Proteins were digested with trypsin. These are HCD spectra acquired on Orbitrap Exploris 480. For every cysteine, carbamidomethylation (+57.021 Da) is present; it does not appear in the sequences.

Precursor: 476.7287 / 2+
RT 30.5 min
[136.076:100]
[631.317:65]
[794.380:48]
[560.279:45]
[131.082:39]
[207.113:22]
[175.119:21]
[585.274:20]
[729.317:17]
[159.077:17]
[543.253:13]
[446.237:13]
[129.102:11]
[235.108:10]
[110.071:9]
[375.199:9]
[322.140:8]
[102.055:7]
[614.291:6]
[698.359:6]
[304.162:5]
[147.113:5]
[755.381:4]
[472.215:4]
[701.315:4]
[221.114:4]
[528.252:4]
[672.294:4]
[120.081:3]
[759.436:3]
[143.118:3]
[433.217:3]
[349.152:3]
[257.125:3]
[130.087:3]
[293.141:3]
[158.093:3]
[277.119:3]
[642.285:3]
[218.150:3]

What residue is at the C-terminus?
R, that is, arginine.

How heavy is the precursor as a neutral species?
The value is 951.443 Da, the product of (m/z − 1.00728) and 2.

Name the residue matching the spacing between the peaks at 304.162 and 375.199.
The gap amounts to 71.037; the matching residue is alanine (A) at residue mass 71.037.

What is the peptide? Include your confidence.
SAYANAAER (very high, 99%)

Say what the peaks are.
175.119 = y1; 304.162 = y2; 375.199 = y3; 446.237 = y4; 560.279 = y5; 631.317 = y6; 794.380 = y7; 433.217 = y8++; 159.077 = b2; 322.140 = b3; 158.093 = y1-NH3; 543.253 = y5-NH3; 614.291 = y6-NH3; 131.082 = a2; 207.113 = internal-AY-CO; 235.108 = internal-AY; 257.125 = internal-ANA; 349.152 = internal-YAN; 102.055 = imm(E); 136.076 = imm(Y)

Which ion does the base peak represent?
Ion: imm(Y). m/z: 136.076. Corresponds to the immonium ion of tyrosine.

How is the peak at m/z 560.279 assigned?
The ion at m/z 560.279 is y5, corresponding to the last 5 residues (NAAER), charge 1+.

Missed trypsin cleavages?
None present.

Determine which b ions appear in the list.
b2 and b3.